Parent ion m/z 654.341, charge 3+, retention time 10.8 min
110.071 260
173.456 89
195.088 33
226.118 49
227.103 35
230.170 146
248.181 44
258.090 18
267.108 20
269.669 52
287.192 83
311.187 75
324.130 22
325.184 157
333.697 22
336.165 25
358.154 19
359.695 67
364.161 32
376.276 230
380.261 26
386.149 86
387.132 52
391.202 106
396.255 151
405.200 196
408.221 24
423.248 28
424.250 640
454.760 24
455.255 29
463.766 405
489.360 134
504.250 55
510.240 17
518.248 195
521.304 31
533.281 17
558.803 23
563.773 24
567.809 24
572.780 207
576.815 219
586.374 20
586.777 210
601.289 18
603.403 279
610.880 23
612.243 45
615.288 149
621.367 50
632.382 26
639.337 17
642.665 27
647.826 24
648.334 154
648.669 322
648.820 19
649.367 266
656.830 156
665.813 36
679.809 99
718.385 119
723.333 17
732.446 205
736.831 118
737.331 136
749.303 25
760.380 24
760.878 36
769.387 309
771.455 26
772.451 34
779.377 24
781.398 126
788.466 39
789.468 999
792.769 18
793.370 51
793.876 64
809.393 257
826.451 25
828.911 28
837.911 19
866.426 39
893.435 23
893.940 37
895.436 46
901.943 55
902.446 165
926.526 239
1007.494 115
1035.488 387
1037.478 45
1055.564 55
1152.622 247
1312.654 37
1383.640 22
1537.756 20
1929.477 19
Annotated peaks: 376.28 [y1] | 489.36 [y2] | 603.40 [y3] | 732.45 [y4] | 789.47 [y5] | 926.53 [y6] | 463.77 [y6 2+] | 1055.56 [y7] | 1152.62 [y8] | 576.82 [y8 2+] | 1312.65 [y9] | 656.83 [y9 2+] | 1537.76 [y11] | 769.39 [y11 2+] | 837.91 [y12 2+] | 287.19 [b1] | 424.25 [b2] | 521.30 [b3] | 649.37 [b4] | 325.18 [b4 2+] | 809.39 [b5] | 405.20 [b5 2+] | 1035.49 [b7] | 518.25 [b7 2+] | 586.78 [b8 2+] | 615.29 [b9 2+] | 679.81 [b10 2+] | 736.83 [b11 2+] | 793.37 [b12 2+] | 586.37 [y3-NH3] | 771.46 [y5-H2O] | 454.76 [y6-H2O 2+] | 455.26 [y6-NH3 2+] | 567.81 [y8-H2O 2+] | 647.83 [y9-H2O 2+] | 760.38 [y11-H2O 2+] | 760.88 [y11-NH3 2+] | 828.91 [y12-H2O 2+] | 396.26 [a2] | 621.37 [a4] | 781.40 [a5] | 1007.49 [a7] | 648.33 [prec-H2O 3+] | 648.67 [prec-NH3 3+] | 195.09 [internal HG] | 226.12 [internal PQ] | 227.10 [internal PE] | 258.09 [internal C[+57.0215]P] | 267.11 [internal EH] | 324.13 [internal EHG] | 364.16 [internal PEH] | 386.15 [internal PQC[+57.0215]] | 387.13 [internal C[+57.0215]PE] | 612.24 [internal PQC[+57.0215]PE] | 749.30 [internal PQC[+57.0215]PEH] | 110.07 [Imm-H] | 230.17 [cleaved tag] | 737.33 [b11 2+ isotope] | 793.88 [b12 2+ isotope]
Leading candidate: [+229.1629]-GHPQC[+57.0215]PEHGENLK[+229.1629] (prob. 0.99)
Modified residues: a TMT 6/10/11-plex tag on the N-terminus, carbamidomethylation on C5 and a TMT 6/10/11-plex tag on K13; Elemental formula: C78[13C]8H135N23[15N]2O25S; Backbone bonds with an ion: 12 of 12; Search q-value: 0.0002; Source protein: E3 ubiquitin-protein ligase TRIM69 (TRIM69, Q86WT6); Position in protein: 111-123; Species: Homo sapiens; Order not fixed by the main ion series: none

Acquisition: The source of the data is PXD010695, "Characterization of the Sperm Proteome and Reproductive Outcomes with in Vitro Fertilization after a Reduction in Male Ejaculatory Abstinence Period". Derived from Homo sapiens. The sample: material: sperm from semen; clinical group: normal. The digesting enzyme was trypsin. Measured on Orbitrap Fusion (HCD).